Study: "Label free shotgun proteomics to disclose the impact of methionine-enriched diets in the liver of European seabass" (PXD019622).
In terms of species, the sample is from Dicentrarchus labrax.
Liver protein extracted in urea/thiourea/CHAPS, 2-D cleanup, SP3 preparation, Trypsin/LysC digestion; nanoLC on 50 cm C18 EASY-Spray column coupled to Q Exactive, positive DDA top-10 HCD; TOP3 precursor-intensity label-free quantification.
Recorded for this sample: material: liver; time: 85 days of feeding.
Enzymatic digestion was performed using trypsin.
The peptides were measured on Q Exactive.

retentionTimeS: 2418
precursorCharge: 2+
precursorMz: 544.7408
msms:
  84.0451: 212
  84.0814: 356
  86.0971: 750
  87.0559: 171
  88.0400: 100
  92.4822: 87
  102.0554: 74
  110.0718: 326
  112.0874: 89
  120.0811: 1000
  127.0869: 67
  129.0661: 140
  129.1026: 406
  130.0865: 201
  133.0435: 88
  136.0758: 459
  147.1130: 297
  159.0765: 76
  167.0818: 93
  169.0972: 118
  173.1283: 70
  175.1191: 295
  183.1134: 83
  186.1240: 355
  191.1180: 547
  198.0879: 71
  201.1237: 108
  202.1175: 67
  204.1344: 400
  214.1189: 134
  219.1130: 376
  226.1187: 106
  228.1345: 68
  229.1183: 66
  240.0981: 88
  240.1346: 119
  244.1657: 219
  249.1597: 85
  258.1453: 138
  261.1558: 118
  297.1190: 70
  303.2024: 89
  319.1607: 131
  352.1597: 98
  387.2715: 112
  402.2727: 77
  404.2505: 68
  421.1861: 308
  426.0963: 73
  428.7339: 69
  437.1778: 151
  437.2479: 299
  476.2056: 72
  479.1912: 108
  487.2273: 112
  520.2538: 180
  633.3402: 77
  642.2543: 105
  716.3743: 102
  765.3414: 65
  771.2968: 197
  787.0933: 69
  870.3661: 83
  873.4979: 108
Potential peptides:
1) AFVEYC[Carbamidomethyl]DGK (confidence 99%)
PTMs: carbamidomethylation on C6
Formula: C48H69N11O16S
Theoretical neutral mass: 1087.4644 Da
Error: +2.4 ppm
Intensity explained: 49%
Taxon: Dicentrarchus labrax
Stretches of unproven order: A1-F2
Ions assigned:
147.1130: y1
204.1344: y2
319.1607: y3
479.1912: y4
240.0981: y4++
642.2543: y5
771.2968: y6
870.3661: y7
219.1130: b2
129.1026: y1-H2O
130.0865: y1-NH3
186.1240: y2-H2O
191.1180: a2
84.0451: immonium E-H2O
84.0814: immonium K-NH3
88.0400: immonium D
102.0554: immonium E
120.0811: immonium F
133.0435: immonium C(cam)
136.0758: immonium Y